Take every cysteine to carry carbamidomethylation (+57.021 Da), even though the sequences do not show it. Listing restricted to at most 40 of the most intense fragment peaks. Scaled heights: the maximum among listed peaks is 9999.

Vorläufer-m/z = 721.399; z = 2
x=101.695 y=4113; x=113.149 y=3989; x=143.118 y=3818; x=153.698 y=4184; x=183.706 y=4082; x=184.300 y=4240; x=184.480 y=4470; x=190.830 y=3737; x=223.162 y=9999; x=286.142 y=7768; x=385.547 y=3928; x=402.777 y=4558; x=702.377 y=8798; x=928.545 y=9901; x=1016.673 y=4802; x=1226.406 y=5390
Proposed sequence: ADVEVLLDLEIGR, 0.90
Mods: none
Monoisotopic mass: 1440.7824 Da
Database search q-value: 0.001
Protein: ATP phosphoribosyltransferase (hisG, A0A060HMB2)
Protein positions: 82-94
Protein's organism: Nitrososphaera viennensis
Precursor neutral mass: 1440.783 Da
Stretches of unproven order: A1-V3, E4-V5, D8-R13
Labelled peaks: {"928.55": "y8", "702.38": "y6", "286.14": "b3"}

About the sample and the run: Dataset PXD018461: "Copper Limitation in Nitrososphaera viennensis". The biological source of the sample is Nitrososphaera viennensis EN76. Conditions of this sample: strain: EN76; material: cells; treatment: copper limitation (TETA chelator); time: 13 days; extract: TRIzol protein extract. Proteins were subjected to digestion with trypsin. Recorded on Q Exactive Plus. These are deconvoluted peaks, so an ion of higher charge, the precursor included, can appear at its 1+ m/z.